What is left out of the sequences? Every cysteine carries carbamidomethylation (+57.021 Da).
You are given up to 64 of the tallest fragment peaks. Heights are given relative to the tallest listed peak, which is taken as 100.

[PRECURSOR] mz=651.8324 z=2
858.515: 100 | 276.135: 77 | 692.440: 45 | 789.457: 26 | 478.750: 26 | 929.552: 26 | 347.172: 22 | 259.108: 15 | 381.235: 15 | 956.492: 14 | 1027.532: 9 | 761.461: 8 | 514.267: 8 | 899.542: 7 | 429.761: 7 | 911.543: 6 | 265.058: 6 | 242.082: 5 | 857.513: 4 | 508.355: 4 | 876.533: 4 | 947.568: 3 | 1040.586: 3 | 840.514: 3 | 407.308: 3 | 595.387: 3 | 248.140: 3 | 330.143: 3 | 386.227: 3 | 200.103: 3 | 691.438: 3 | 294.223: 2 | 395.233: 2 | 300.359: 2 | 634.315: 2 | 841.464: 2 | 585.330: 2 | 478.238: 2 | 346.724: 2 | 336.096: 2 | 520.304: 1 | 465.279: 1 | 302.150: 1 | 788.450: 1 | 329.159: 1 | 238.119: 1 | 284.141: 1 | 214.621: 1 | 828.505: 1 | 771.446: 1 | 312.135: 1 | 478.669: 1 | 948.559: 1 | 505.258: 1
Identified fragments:
int(QA) 200.103
a2 248.140
b2-17 259.108
int(PS[Phospho]) 265.058
b2 276.135
y2 294.223
b3-18 329.159
b3-17 330.143
int(APS[Phospho]) 336.096
y6(2+) 346.724
b3 347.172
y7-98(2+) 381.235
y3 407.308
y8-98(2+) 429.761
y9-98(2+) 465.279
y8(2+) 478.750
y9-18(2+) 505.258
y4 508.355
y9(2+) 514.267
y5 595.387
y6 692.440
y7-98 761.461
y8-98 858.515
y9-98 929.552
y8 956.492
y9 1027.532
Candidate: FQAPS[Phospho]PSTLLR[Label:13C(6)] [0.99]
Modifications: phosphorylation on S5 and a heavy SILAC label on R11
Chemical formula: C49[13C]6H90N15O19P
Theoretical neutral mass: 1301.6476 Da
Error: +2.0 ppm
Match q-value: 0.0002
Species: Homo sapiens
Observed mass: 1301.650 Da

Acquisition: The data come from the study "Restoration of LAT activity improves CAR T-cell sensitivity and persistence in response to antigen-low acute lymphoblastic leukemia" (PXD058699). Sampled organism(s): Homo sapiens. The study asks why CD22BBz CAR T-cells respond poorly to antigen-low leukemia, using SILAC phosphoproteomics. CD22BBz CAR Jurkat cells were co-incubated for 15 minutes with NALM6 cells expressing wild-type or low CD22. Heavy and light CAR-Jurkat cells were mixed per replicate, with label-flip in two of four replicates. Sample conditions: strain: Jurkat (CD22BBz CAR clone) co-incubated with NALM6; material: cells; time: 15 min co-incubation; extract: phosphopeptides (TiO2 and Fe-NTA enrichment); fraction: high pH fraction 6. Digestion: trypsin. Run on Q Exactive HF-X, fragmented with HCD.